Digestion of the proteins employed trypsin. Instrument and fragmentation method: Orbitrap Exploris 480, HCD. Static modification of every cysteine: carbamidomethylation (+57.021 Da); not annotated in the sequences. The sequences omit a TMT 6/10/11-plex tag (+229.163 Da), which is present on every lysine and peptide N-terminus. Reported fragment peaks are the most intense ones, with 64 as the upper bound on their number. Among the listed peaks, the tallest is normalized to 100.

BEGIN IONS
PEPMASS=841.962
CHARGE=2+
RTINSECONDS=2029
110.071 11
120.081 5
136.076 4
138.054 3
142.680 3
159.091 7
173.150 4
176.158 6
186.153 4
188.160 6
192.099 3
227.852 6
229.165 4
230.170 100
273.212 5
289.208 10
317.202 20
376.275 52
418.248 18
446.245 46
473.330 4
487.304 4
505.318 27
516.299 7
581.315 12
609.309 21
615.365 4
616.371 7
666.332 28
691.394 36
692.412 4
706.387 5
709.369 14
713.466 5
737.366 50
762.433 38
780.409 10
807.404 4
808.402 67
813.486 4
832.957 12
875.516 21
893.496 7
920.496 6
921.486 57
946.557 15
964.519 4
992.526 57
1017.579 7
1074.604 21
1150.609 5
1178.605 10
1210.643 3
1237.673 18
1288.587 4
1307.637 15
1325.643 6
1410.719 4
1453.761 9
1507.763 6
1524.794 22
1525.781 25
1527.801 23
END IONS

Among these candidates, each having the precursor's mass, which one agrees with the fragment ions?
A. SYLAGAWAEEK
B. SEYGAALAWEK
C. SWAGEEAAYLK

Chosen: B (SEYGAALAWEK). The b and y ions that match come to 6 for A, 19 for B and 3 for C.

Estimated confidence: very high, 99%
Fragment matches:
* 376.28 = y1
* 505.32 = y2
* 691.39 = y3
* 762.43 = y4
* 875.52 = y5
* 946.56 = y6
* 1017.58 = y7
* 1074.60 = y8
* 1237.67 = y9
* 317.20 = b1
* 446.25 = b2
* 609.31 = b3
* 666.33 = b4
* 737.37 = b5
* 808.40 = b6
* 921.49 = b7
* 992.53 = b8
* 1178.61 = b9
* 1307.64 = b10
* 487.30 = y2-H2O
* 289.21 = a1
* 418.25 = a2
* 581.32 = a3
* 709.37 = a5
* 780.41 = a6
* 893.50 = a7
* 1150.61 = a9
* 832.96 = p-H2O^2
* 136.08 = imm(Y)
* 159.09 = imm(W)
* 230.17 = tag ion